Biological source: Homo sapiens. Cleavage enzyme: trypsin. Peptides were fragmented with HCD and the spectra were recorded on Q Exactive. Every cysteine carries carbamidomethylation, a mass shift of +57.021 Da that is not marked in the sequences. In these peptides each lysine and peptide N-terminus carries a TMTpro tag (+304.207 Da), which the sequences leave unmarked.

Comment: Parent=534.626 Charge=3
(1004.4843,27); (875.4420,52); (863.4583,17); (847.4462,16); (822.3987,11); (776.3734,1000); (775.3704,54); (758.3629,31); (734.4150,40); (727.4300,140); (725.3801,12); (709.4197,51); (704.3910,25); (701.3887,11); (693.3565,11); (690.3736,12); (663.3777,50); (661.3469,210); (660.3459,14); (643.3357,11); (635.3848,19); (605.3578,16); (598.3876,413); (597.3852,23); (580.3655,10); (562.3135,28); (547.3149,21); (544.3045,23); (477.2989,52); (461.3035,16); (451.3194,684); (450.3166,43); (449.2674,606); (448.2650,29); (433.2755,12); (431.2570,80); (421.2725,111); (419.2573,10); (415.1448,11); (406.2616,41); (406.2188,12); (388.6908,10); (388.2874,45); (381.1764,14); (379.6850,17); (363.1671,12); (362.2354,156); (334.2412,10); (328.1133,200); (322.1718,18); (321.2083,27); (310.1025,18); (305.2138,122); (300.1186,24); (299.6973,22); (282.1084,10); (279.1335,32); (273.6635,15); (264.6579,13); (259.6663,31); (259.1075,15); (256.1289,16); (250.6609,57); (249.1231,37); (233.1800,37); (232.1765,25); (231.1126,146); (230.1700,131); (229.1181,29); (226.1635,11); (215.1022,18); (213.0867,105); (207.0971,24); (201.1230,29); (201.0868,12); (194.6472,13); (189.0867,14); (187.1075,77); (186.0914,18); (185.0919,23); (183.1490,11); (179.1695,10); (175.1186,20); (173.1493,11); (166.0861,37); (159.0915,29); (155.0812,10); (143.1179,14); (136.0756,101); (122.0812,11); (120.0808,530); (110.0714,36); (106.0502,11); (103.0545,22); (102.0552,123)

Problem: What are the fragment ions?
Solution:
451.3194,y1 +K
226.1635,y1^2
598.3876,y2 +F
299.6973,y2^2
727.4300,y3 +E
362.2354,b1 +G
449.2674,b2 +S
661.3469,b4 +PD
776.3734,b5 +D
875.4420,b6 +V
1004.4843,b7 +E
709.4197,y3-H2O
431.2570,b2-H2O
643.3357,b4-H2O
758.3629,b5-H2O
334.2412,a1
421.2725,a2
847.4462,a6
185.0919,int. SP
187.1075,int. DV-CO
201.1230,int. VE-CO
213.0867,int. PD
215.1022,int. DV
229.1181,int. VE
282.1084,int. SPD-H2O
300.1186,int. SPD
328.1133,int. PDD
415.1448,int. SPDD
102.0552,immonium E
120.0808,immonium F
305.2138,whole tag

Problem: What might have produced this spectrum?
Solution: GSPDDVEFK
Certainty: 0.99
Other candidates: -

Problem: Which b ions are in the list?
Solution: b1, b2, b4, b5, b6 and b7.

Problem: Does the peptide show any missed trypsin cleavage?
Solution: No.

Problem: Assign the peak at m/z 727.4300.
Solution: m/z 727.4300 is assigned as y3, that is, the last 3 residues (EFK), charge 1+.

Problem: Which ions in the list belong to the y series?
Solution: y1, y2 and y3.